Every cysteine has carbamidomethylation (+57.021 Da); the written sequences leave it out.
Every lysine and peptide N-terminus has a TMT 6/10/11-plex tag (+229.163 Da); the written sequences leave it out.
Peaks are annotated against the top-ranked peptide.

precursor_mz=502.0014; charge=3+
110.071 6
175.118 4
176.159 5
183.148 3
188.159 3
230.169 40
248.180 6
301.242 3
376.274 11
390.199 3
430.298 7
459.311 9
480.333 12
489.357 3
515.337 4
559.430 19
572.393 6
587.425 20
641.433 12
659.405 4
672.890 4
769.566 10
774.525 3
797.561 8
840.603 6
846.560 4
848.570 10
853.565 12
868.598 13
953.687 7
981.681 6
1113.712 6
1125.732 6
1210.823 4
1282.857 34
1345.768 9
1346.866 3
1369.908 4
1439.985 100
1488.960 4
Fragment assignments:
m/z 230.169: tag ion
m/z 587.425: b(1)
m/z 559.430: a(1)
m/z 868.598: b(4)
m/z 853.565: y(6)-CH4SO
m/z 376.274: y(1)
m/z 769.566: a(3)
m/z 459.311: y(2)-CH4SO
m/z 797.561: b(3)
m/z 953.687: a(5)
m/z 981.681: b(5)
m/z 840.603: a(4)
m/z 572.393: y(3)-CH4SO
Best hit: KPIALM(+15.99)K
Estimated probability: 50%
Alternative assignments: KPLALM(+15.99)K, 50%
I/L variants: identical fragment masses.
Observed mass: 1502.982 Da

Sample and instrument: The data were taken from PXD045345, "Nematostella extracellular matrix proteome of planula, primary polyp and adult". The sample derives from Nematostella vectensis. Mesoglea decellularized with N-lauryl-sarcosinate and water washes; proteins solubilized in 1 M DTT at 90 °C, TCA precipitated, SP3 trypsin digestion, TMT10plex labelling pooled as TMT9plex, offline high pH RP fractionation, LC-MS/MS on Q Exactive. The sample: material: decellularized mesoglea (extracellular matrix). The proteins underwent trypsin digestion. Mass spectrometer used: Q Exactive.